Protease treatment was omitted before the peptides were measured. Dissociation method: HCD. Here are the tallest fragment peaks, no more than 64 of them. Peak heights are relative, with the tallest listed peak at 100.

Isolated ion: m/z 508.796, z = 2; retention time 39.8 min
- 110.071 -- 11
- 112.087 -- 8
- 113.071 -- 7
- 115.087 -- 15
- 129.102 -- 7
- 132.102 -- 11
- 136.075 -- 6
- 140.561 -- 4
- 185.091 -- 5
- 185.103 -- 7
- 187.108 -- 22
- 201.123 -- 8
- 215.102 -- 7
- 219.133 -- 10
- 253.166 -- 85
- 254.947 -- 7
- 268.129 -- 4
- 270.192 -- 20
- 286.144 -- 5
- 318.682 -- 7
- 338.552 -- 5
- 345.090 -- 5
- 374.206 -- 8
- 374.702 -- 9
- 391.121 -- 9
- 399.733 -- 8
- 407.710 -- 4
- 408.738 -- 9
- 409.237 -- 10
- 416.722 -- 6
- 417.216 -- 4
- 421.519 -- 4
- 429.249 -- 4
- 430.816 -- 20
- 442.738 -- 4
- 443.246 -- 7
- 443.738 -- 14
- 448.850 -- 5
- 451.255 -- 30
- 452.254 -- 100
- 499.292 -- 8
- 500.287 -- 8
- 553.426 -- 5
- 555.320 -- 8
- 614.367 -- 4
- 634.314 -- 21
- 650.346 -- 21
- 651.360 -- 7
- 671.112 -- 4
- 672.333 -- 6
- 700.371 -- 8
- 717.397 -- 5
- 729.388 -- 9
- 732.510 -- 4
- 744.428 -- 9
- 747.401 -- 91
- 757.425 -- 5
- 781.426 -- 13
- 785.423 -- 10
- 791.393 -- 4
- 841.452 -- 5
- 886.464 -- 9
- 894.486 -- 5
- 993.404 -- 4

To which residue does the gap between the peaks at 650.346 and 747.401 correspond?
With a residue mass of 97.053, proline (P) matches the gap of 97.055.

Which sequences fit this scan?
1) LRPSTSRSL, 0.99

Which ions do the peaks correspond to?
132.102: y1; 219.133: y2; 650.346: y6; 747.401: y7; 374.206: y7^2; 452.254: y8^2; 270.192: b2; 555.320: b5; 399.733: b7^2; 443.246: b8^2; 201.123: y2-H2O; 729.388: y7-H2O; 886.464: y8-NH3; 443.738: y8-NH3^2; 253.166: b2-NH3; 781.426: b7-NH3; 500.287: p-NH3^2; 185.091: internal PS; 112.087: imm. R-NH3